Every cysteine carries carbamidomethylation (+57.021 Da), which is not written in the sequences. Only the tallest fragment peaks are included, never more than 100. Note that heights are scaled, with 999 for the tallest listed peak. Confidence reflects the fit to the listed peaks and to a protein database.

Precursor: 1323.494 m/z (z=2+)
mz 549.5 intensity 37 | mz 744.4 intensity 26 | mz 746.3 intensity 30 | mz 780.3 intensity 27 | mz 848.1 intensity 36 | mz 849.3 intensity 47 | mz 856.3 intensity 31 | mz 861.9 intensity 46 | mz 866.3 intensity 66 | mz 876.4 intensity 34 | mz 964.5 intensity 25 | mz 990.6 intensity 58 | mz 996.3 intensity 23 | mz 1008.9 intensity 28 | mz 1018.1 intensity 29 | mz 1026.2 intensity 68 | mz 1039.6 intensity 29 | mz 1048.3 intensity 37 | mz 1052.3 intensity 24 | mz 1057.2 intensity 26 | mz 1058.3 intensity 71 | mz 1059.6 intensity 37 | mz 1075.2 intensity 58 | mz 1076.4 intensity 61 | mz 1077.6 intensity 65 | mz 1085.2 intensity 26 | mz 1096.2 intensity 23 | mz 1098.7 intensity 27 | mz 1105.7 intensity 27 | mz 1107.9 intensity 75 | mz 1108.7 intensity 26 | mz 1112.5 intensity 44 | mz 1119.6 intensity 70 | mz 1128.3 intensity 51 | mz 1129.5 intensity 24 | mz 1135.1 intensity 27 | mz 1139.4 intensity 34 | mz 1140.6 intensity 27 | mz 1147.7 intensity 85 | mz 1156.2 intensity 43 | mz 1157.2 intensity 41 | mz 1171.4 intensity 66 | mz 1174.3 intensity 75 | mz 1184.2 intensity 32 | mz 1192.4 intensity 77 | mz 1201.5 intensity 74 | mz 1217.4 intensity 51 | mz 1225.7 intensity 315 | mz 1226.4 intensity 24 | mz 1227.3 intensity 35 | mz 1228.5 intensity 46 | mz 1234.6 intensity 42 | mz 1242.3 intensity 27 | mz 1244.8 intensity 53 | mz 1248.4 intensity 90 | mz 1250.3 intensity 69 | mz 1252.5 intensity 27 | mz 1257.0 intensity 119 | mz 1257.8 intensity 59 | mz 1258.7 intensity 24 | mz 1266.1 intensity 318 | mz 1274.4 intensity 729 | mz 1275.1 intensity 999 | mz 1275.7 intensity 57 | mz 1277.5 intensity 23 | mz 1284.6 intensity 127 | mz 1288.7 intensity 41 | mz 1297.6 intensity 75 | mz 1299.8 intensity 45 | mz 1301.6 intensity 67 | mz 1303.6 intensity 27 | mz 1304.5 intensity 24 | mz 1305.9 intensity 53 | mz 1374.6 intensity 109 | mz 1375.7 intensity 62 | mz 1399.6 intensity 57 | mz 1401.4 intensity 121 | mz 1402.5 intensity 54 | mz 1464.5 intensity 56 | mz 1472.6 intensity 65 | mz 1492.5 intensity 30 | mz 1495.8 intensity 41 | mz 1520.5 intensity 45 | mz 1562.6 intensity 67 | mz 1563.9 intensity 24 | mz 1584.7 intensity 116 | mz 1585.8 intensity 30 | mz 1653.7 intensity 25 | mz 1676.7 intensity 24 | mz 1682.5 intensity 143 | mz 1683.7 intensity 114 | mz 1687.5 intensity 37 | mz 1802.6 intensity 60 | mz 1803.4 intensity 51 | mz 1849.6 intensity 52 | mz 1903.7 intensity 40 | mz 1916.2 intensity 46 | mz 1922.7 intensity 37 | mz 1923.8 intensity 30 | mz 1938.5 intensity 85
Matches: {"SSCYQGNS(+79.97)PIAS(+79.97)DEEDNWWIK": "95%"}
Mods: phosphorylation on S8 and phosphorylation on S12 | Chemical formula: C107H154N28O45P2S | Share of listed intensity explained: 28% | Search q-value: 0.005 | Observed mass: 2644.973 Da | Order taken from the database: S1-N7, P9-I10, E14-D16, N17-K21
Fragment matches:
y5 746.3
y8 1119.6
y9 1234.6
y10 1401.4
y11 1472.6
y13 1682.5
y14 1849.6
b10 1174.3
y11-H3PO4 1374.6
y13-H3PO4 1584.7
y16-H3PO4 1922.7
b8-H3PO4 866.3
b10-H3PO4 1076.4
b15-H3PO4 1687.5
b16-H3PO4 1802.6
parent-H3PO4++ 1274.4
y11-H3PO4 isotope 1375.7
y10 isotope 1402.5
y13-H3PO4 isotope 1585.8
y16-H3PO4 isotope 1923.8

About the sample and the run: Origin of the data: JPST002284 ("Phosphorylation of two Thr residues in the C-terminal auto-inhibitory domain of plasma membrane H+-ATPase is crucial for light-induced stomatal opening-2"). Organism: Arabidopsis thaliana. Recorded for this sample: material: guard cell protoplasts; extract: phosphopeptide enrichment (HAMMOC titania). Cleaved with trypsin. These spectra were measured on LTQ Orbitrap. The fragment scans are low resolution (about ±0.5 m/z).